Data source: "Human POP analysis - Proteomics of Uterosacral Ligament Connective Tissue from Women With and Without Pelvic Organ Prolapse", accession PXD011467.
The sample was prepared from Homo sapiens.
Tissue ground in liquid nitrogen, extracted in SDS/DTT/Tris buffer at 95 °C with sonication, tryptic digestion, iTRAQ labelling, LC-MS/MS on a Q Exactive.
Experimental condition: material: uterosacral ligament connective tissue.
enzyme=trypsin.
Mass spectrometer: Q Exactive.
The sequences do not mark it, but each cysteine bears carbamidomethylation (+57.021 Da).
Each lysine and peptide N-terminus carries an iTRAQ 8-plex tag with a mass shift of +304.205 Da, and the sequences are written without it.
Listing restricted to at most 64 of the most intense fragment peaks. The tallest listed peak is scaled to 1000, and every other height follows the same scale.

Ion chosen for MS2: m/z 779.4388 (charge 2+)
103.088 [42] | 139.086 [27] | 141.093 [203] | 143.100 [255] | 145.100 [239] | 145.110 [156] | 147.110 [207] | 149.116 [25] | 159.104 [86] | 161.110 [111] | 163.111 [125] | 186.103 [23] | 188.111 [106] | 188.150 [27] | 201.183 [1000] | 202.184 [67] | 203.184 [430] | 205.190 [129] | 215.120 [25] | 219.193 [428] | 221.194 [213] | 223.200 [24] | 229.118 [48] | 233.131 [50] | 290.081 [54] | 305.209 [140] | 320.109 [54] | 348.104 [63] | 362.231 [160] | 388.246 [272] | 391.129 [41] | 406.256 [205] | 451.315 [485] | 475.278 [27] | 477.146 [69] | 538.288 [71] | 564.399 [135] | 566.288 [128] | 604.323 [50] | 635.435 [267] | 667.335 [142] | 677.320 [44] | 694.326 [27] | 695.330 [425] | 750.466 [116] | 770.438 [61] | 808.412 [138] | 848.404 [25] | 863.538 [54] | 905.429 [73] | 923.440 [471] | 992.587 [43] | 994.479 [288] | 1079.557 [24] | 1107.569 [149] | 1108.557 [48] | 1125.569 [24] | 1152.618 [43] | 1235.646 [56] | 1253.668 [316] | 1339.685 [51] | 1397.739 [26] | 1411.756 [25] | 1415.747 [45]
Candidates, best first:
- TCEIDALK [0.99]
Mods: only the fixed ones
Calculated mass: 1556.8694 Da
Precursor mass error: -4.0 ppm
Share of listed intensity explained: 39%
Backbone bonds with an ion: 7 of 7
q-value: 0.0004
From protein: Desmin (DES, P17661)
Position in protein: 332-339
Neutral mass: 1556.863 Da
Peptide ends: one end was not made by the enzyme
Peak labels: y1 at 451.315; y2 at 564.399; y3 at 635.435; y4 at 750.466; y5 at 863.538; y6 at 992.587; y7 at 1152.618; b1 at 406.256; b2 at 566.288; b3 at 695.330; b4 at 808.412; b5 at 923.440; b6 at 994.479; b7 at 1107.569; b3-H2O at 677.320; b5-H2O at 905.429; a2 at 538.288; a3 at 667.335; p-H2O++ at 770.438; whole tag at 305.209